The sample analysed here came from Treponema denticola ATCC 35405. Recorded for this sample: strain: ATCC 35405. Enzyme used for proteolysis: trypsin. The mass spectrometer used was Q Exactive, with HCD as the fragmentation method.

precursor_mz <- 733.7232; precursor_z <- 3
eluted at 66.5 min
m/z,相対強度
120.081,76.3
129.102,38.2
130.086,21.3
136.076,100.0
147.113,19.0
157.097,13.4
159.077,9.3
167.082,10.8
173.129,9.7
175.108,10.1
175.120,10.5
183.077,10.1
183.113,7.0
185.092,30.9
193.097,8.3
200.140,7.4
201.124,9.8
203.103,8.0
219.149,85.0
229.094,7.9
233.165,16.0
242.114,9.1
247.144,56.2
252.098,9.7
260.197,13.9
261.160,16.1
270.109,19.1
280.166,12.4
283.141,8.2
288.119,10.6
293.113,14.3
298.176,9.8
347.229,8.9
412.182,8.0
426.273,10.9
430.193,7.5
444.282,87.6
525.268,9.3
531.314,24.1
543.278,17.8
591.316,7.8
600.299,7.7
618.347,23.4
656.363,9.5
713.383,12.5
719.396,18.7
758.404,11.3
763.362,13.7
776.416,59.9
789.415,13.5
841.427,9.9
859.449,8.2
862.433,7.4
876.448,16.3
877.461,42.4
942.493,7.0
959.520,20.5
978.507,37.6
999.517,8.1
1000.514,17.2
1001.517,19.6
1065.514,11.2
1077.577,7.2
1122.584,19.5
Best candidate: VFLGDKEIGYVTTGTSSPSLK [0.99]
Mods: none; Precursor mass error: +0.3 ppm; Matched intensity: 77%; Protein's organism: Treponema denticola; Precursor neutral mass: 2198.148 Da; Residues the ladder does not order: V1-F2, L3-E7, I8-G9
Ion assignments: 120.081 is immonium F, 129.102 is y(1)-H2O, 130.086 is y(1)-NH3, 136.076 is immonium Y, 147.113 is y(1), 157.097 is internal-SP-CO, 159.077 is internal-TG, 167.082 is internal-SP-H2O, 173.129 is internal-VT-CO, 175.108 is internal-TT-CO, 183.113 is internal-VT-H2O, 185.092 is internal-SP, 201.124 is internal-VT, 203.103 is internal-TT, 219.149 is a(2), 233.165 is internal-FL-CO, 247.144 is b(2), 260.197 is y(2), 261.160 is internal-FL, 280.166 is internal-PSL-H2O, 298.176 is internal-PSL, 347.229 is y(3), 426.273 is y(4)-H2O, 430.193 is internal-GDKE, 444.282 is y(4), 531.314 is y(5), 618.347 is y(6), 719.396 is y(7), 758.404 is y(8)-H2O, 776.416 is y(8), 789.415 is b(7), 859.449 is y(9)-H2O, 877.461 is y(9), 942.493 is b(9)-NH3, 959.520 is b(9), 978.507 is y(10), 1077.577 is y(11), 1122.584 is b(10)